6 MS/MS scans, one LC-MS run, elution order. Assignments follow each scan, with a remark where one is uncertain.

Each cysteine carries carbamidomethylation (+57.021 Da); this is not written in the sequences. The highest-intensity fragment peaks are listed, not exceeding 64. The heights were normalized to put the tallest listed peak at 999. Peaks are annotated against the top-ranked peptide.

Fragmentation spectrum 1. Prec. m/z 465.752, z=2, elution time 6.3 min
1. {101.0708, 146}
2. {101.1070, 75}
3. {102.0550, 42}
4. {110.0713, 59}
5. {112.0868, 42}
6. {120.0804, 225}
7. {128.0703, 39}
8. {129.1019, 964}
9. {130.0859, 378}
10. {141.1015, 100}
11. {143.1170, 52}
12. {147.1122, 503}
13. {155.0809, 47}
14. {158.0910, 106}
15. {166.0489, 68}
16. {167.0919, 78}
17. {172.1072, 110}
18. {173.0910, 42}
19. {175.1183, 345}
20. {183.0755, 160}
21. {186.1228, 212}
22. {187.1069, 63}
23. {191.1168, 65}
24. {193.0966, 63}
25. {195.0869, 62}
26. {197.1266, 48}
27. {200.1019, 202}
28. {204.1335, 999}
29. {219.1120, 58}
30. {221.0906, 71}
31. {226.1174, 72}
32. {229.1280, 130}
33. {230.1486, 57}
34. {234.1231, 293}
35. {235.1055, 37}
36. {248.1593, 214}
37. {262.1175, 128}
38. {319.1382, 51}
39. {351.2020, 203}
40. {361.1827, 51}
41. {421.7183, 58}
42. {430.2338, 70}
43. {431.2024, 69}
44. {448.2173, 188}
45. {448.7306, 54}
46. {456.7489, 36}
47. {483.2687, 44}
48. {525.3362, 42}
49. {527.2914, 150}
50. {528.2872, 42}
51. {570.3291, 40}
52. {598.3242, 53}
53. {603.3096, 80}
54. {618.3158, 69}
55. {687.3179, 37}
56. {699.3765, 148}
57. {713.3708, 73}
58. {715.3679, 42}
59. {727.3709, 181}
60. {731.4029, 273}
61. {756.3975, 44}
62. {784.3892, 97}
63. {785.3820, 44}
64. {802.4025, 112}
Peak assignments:
- 101.0708: imm(Q)
- 101.1070: imm(K)
- 102.0550: imm(E)
- 112.0868: imm(R-NH3)
- 129.1019: y(1)-H2O
- 130.0859: y(1)-NH3
- 147.1122: y(1)
- 172.1072: a(2)
- 183.0755: b(2)-NH3
- 186.1228: y(2)-H2O
- 187.1069: y(2)-NH3
- 200.1019: b(2)
- 204.1335: y(2)
- 421.7183: y(7)-NH3^2
- 430.2338: y(7)^2
- 456.7489: prec-H2O^2
- 527.2914: internal-QLRE
- 570.3291: a(5)
- 598.3242: b(5)
- 618.3158: y(5)
- 699.3765: a(6)
- 727.3709: b(6)
- 731.4029: y(6)
- 756.3975: a(7)
- 784.3892: b(7)
Hits:
- AQLREEGK: 0.90
Molecular formula: C38H67N13O14 | Theoretical neutral mass: 929.4930 Da | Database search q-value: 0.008

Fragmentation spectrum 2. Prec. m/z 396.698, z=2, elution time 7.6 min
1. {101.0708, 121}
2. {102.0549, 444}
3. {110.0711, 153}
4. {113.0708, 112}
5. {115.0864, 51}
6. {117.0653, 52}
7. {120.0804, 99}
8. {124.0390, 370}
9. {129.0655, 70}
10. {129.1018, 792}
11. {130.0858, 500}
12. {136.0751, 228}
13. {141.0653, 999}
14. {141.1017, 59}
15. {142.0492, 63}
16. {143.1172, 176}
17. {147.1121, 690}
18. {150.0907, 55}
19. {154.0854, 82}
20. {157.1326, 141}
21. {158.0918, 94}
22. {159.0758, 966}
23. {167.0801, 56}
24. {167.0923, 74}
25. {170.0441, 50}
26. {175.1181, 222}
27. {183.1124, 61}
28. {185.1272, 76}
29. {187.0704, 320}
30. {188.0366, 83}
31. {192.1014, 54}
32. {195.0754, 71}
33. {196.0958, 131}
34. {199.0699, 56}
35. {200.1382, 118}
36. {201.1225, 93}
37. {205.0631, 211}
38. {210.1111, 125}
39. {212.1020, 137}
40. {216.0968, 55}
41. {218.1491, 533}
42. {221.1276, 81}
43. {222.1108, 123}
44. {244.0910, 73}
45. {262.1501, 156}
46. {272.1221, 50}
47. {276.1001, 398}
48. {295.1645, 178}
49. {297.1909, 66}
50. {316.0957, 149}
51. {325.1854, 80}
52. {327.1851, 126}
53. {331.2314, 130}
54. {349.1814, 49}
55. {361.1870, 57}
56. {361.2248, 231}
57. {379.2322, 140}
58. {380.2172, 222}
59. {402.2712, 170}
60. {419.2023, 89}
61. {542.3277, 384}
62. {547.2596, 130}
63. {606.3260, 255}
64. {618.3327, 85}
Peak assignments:
- 102.0549: imm(E)
- 129.1018: y(1)-H2O
- 130.0858: y(1)-NH3
- 147.1121: y(1)
- 159.0758: a(2)
- 187.0704: b(2)
- 200.1382: y(2)-H2O
- 201.1225: y(2)-NH3
- 216.0968: a(3)
- 218.1491: y(2)
- 244.0910: b(3)
- 276.1001: internal-GM[+15.9949]A
- 331.2314: y(3)
- 402.2712: y(4)
- 542.3277: y(6)-CH4SO
- 606.3260: y(6)
Hits:
- GEGM[+15.9949]AIAK: 0.90
Molecular formula: C32H57N9O12S | Theoretical neutral mass: 791.3847 Da | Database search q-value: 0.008

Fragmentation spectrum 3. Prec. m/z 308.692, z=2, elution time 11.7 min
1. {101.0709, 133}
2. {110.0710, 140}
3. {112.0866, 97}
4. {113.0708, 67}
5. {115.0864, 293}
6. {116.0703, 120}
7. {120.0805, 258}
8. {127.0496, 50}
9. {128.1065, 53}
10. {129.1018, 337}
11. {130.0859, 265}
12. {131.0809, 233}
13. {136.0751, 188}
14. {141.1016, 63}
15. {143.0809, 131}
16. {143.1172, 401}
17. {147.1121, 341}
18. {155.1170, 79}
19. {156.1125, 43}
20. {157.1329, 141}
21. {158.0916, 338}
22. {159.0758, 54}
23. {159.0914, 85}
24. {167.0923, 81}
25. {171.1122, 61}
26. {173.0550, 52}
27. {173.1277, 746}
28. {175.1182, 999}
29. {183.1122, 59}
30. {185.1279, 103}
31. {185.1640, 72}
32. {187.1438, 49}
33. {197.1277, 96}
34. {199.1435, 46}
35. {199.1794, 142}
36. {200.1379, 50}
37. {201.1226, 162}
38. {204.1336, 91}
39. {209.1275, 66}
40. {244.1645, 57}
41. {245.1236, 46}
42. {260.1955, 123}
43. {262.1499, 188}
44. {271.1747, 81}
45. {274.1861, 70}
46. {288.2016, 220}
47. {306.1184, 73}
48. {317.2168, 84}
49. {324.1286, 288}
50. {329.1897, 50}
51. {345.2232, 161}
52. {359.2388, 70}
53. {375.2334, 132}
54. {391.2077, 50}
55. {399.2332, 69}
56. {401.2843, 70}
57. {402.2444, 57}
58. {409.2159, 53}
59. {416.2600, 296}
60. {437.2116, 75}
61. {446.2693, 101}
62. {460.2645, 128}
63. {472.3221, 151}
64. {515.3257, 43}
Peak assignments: no assignments
Hits: unassigned

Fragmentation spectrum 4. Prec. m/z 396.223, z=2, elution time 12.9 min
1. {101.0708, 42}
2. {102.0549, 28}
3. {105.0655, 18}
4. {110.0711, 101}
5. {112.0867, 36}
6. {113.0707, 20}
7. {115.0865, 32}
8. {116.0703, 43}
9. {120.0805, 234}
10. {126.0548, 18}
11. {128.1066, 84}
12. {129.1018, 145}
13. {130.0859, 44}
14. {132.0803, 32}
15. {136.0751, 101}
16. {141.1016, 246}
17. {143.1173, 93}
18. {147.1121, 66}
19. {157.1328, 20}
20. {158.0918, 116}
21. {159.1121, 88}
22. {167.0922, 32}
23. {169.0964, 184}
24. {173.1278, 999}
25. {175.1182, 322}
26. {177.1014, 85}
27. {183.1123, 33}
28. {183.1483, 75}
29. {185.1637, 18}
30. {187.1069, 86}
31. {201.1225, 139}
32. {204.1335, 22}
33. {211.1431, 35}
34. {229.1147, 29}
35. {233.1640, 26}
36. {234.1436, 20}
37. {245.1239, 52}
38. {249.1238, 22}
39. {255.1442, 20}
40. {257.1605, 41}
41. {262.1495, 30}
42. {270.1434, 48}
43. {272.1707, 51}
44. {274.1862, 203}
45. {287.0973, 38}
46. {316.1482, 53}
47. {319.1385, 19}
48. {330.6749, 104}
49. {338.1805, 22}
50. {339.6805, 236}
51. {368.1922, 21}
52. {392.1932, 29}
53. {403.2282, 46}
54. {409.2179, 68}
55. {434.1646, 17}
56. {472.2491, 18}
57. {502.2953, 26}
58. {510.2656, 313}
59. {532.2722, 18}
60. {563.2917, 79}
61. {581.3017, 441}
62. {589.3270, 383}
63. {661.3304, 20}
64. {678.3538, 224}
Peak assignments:
- 112.0867: imm(R-NH3)
- 120.0805: imm(F)
- 158.0918: y(1)-NH3
- 175.1182: y(1)
- 183.1483: a(2)
- 211.1431: b(2)
- 245.1239: y(2)-NH3
- 262.1495: y(2)
- 270.1434: internal-PAT
- 330.6749: y(6)-H2O^2
- 339.6805: y(6)^2
- 392.1932: y(3)-NH3
- 409.2179: y(3)
- 510.2656: y(4)
- 563.2917: y(5)-H2O
- 581.3017: y(5)
- 661.3304: y(6)-NH3
- 678.3538: y(6)
Hits:
- IPATFSR: 0.98
Molecular formula: C36H58N10O10 | Theoretical neutral mass: 790.4337 Da | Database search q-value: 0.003

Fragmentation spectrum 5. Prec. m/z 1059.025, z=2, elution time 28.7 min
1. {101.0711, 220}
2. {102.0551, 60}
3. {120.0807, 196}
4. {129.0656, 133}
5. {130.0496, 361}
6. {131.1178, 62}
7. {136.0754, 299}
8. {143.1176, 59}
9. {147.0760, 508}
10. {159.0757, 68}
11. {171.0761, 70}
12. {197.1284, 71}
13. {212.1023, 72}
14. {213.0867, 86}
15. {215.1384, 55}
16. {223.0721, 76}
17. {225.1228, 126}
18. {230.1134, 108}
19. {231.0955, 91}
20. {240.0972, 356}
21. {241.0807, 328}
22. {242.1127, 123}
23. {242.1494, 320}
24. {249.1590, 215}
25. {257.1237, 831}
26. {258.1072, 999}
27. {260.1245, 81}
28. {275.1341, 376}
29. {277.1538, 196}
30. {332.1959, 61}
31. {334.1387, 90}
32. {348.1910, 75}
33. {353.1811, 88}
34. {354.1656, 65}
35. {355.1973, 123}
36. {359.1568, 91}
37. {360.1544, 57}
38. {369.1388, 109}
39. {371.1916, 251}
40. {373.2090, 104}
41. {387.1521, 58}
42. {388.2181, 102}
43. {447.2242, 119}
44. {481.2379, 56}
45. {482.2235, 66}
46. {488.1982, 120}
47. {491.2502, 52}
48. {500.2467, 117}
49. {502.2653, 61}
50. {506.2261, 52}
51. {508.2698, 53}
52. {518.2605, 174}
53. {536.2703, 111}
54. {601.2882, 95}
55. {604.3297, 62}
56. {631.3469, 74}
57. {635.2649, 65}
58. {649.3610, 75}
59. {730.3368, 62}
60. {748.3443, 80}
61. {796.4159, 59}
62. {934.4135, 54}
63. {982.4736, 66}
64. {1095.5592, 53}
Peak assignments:
- 101.0711: imm(Q)
- 102.0551: imm(E)
- 120.0807: imm(F)
- 129.0656: y(1)-H2O
- 130.0496: y(1)-NH3
- 136.0754: imm(Y)
- 147.0760: y(1)
- 213.0867: internal-TE-H2O
- 231.0955: internal-TE
- 242.1127: internal-STA-H2O
- 242.1494: internal-LQ
- 249.1590: a(2)
- 257.1237: y(2)-H2O
- 258.1072: y(2)-NH3
- 260.1245: internal-STA
- 275.1341: y(2)
- 277.1538: b(2)
- 332.1959: internal-ALF
- 334.1387: internal-FAD
- 359.1568: internal-TEQ
- 369.1388: internal-EQE-H2O
- 371.1916: y(3)-NH3
- 373.2090: internal-LSTA
- 387.1521: internal-EQE
- 388.2181: y(3)
- 447.2242: b(4)-H2O
- 488.1982: internal-TEQE
- 491.2502: internal-LFTE
- 506.2261: internal-FTEQ
- 518.2605: b(5)-H2O
- 536.2703: b(5)
- 631.3469: b(6)-H2O
- 796.4159: b(7)
- 1095.5592: b(10)
Hits:
- YLSTALFADLFTEQELQQ: 0.99
Molecular formula: C97H145N21O32 | Theoretical neutral mass: 2116.0365 Da | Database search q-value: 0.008

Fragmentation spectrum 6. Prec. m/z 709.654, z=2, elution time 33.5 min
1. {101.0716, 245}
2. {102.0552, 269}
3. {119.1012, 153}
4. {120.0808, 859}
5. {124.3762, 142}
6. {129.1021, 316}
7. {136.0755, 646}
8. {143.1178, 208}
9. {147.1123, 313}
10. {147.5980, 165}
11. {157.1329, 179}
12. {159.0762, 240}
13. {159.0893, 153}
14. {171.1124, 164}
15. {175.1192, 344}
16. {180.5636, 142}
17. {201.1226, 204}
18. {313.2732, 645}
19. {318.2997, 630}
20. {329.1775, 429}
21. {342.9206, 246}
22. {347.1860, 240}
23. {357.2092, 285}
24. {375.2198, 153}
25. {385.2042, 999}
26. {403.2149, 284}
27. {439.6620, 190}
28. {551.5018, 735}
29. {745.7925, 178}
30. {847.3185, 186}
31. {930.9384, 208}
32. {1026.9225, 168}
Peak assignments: no assignments
Hits: unassigned

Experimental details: Enzymatic digestion was performed using trypsin. The fragmentation method was HCD, and the measurements were made on Q Exactive HF.